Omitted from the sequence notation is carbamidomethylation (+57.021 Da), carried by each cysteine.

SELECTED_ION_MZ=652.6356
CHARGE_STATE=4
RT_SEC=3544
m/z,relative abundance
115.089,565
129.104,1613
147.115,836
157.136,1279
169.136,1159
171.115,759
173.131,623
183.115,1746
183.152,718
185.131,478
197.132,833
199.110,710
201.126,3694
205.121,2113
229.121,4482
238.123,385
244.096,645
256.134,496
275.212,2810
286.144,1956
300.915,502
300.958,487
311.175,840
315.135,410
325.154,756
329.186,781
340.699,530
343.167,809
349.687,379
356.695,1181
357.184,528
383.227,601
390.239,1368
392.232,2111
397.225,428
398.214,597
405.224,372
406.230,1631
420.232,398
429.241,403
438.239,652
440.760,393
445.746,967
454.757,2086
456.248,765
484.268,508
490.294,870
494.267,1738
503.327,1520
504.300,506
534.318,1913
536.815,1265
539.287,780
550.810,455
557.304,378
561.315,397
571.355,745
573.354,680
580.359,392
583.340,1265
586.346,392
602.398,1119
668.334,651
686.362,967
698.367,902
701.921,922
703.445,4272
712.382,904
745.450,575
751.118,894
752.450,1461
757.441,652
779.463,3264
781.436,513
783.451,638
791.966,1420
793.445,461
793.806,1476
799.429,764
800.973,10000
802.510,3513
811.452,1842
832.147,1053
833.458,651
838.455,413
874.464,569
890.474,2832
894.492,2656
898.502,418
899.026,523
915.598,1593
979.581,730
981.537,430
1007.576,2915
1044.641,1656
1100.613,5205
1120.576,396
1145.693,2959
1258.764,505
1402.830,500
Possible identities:
  LDGAAQRVPVPTGSLTELVTVLDKK (confidence 99%)
Mods: none | Molecular formula: C115H199N31O37 | Matched intensity: 64% | Backbone bonds with an ion: 21 of 24 | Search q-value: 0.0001 | Stretches of unproven order: A5-R7, G13-S14
Peak identities: y1+ +K = 147.115, y2+ +K = 275.212, y3+ +D = 390.239, y4+ +L = 503.327, y5+ +V = 602.398, y6+ +T = 703.445, y7+ +V = 802.510, y8+ +L = 915.598, y9+ +E = 1044.641, y10+ +T = 1145.693, y10++ = 573.354, y11+ +L = 1258.764, y13+ +GS = 1402.830, y13++ = 701.921, y14++ +T = 752.450, y15++ +P = 800.973, y15+++ = 534.318, y17++ +PV = 899.026, y21+++ = 751.118, y23+++ +GA = 793.806, y24+++ +D = 832.147, b2+ +LD = 229.121, b3+ +G = 286.144, b4+ +A = 357.184, b7+ +AQR = 712.382, b7++ = 356.695, b8+ +V = 811.452, b8++ = 406.230, b9++ +P = 454.757, b10+ +V = 1007.576, b10++ = 504.300, y1-H2O+ = 129.104, y15-H2O++ = 791.966, b8-H2O+ = 793.445, b8-H2O++ = 397.225, b9-H2O++ = 445.746, b17-NH3++ = 838.455, b18-H2O++ = 894.492, a2+ = 201.126, a4+ = 329.186, a10+ = 979.581, int VP-CO = 169.136, int PT-CO = 171.115, int VP = 197.132, int PT = 199.110, int PTG-H2O = 238.123, int DGA = 244.096, int PTG = 256.134, int DGAA = 315.135, int PTGS = 343.167, int TVLD = 429.241, int PVPTGS = 539.287, int PTGSLT = 557.304

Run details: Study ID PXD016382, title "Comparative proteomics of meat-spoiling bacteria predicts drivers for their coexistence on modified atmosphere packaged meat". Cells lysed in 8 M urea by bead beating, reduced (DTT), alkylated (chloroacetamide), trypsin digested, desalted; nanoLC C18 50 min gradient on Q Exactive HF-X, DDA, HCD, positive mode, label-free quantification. Digestion enzyme: trypsin. The spectra come from Q Exactive HF-X, and fragmentation was by HCD.